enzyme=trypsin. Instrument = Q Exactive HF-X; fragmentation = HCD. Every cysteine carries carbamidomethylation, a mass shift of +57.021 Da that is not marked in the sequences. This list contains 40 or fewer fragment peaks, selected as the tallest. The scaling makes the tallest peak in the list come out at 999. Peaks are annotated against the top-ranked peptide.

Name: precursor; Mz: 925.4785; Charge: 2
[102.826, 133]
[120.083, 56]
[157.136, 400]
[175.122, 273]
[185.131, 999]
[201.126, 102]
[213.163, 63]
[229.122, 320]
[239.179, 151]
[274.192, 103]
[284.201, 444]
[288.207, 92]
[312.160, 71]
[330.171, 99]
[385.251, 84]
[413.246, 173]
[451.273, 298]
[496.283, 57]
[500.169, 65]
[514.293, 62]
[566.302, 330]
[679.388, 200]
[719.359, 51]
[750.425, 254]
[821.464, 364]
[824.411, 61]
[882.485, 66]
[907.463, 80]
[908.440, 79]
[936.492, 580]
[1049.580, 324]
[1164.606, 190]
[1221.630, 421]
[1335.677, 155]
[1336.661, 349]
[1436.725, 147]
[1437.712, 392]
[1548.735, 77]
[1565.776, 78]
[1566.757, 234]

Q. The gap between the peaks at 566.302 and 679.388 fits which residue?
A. Gap: 113.086 | Match: leucine or isoleucine (L/I) | Residue mass: 113.084

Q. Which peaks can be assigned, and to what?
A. 157.136 = a2 | 175.122 = y1 | 185.131 = b2 | 201.126 = internal-VE-CO | 213.163 = internal-LV | 229.122 = internal-VE | 284.201 = b3 | 288.207 = y2 | 312.160 = internal-VET-H2O | 330.171 = internal-VET | 385.251 = a4 | 413.246 = b4 | 451.273 = y3 | 496.283 = b5-H2O | 514.293 = b5 | 566.302 = y4 | 679.388 = y5 | 719.359 = y13 2+ | 750.425 = y6 | 821.464 = y7 | 824.411 = y15-H2O 2+ | 936.492 = y8 | 1049.580 = y9 | 1164.606 = y10 | 1221.630 = y11 | 1336.661 = y12 | 1437.712 = y13 | 1548.735 = y14-H2O | 1566.757 = y14

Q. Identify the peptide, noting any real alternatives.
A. ALVETN(+0.98)GDIDAAIDYLR, very high, 99%

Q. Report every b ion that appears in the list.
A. b2, b3, b4 and b5.